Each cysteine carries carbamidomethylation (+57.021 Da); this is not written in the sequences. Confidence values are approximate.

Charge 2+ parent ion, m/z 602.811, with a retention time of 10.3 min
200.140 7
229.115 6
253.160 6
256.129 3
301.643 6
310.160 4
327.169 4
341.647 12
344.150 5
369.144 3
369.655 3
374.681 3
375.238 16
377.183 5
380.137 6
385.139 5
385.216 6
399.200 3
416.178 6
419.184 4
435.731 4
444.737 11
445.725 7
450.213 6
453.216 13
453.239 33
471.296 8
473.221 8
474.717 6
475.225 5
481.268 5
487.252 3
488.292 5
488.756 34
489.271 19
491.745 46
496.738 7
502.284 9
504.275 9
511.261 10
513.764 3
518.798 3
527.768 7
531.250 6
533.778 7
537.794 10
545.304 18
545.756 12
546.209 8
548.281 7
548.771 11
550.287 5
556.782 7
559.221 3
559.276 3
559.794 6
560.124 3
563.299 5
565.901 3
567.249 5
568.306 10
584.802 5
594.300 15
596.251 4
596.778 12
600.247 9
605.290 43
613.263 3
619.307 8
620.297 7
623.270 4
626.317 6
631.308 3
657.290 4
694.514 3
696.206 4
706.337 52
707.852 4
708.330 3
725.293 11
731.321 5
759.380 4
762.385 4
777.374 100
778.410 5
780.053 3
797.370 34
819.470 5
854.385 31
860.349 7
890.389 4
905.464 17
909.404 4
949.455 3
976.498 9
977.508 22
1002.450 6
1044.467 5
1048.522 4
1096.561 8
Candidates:
* DIAKASDEVTR (0.99)
Modified residues: none; Theoretical neutral mass: 1203.6095 Da; Bonds covered: 8 of 10; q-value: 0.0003; Observed mass: 1203.607 Da
Identified fragments: 777.374 -> y7+, 706.337 -> y6+, 488.756 -> y9++, 453.239 -> y8++, 545.304 -> y10++, 905.464 -> y8+, 375.238 -> y3+, 594.300 -> precursor-NH3++, 568.306 -> b6-H2O+, 976.498 -> y9+, 504.275 -> y4+, 619.307 -> y5+, 301.643 -> y5-NH3++, 229.115 -> b2+, 481.268 -> b5-H2O+, 310.160 -> y5++, 487.252 -> y4-NH3+

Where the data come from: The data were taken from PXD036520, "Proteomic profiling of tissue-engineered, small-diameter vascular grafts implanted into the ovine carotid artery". Species: Ovis aries. Cleavage enzyme: trypsin. Instrument for these spectra: timsTOF Pro.